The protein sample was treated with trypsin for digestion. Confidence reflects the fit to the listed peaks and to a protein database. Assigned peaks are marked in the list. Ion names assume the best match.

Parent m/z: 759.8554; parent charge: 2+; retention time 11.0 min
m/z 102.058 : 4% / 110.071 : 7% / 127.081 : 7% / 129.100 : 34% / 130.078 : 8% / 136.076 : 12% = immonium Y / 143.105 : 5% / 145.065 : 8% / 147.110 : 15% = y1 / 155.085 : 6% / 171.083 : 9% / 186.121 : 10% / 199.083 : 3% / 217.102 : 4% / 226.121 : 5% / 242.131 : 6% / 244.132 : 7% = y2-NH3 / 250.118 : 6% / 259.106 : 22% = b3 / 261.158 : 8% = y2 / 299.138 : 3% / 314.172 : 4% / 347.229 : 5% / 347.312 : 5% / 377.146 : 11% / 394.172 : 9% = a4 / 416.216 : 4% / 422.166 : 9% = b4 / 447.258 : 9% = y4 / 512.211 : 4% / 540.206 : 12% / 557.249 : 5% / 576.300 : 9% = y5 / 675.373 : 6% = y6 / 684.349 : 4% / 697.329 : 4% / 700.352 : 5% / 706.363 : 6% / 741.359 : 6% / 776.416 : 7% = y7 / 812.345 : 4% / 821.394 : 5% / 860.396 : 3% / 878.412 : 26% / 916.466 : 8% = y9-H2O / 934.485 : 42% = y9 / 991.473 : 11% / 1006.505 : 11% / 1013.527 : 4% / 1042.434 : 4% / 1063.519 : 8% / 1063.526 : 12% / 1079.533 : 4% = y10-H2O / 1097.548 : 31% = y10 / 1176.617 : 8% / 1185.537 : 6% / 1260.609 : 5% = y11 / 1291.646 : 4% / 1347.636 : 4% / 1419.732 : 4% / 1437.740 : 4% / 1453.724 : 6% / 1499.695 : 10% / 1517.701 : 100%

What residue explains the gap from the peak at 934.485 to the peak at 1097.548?
The gap equals 163.063 and corresponds to tyrosine (Y), which has a residue mass of 163.063.

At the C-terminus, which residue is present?
Residue: lysine (K).

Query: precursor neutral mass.
1517.696 Da, where the mass equals 2 times (m/z − 1.00728).

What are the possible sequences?
SGNYYGTTVESVNK
Confidence: 99%
Alternative assignments: none

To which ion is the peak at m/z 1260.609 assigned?
m/z 1260.609 is due to y11, that is, the last 11 residues (YYGTTVESVNK), charge 1+.

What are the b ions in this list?
b3 and b4.

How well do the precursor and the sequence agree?
Compared with the calculated m/z (759.8572), the error amounts to -2.3 ppm.

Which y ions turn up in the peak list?
y1, y2, y4, y5, y6, y7, y9, y10 and y11.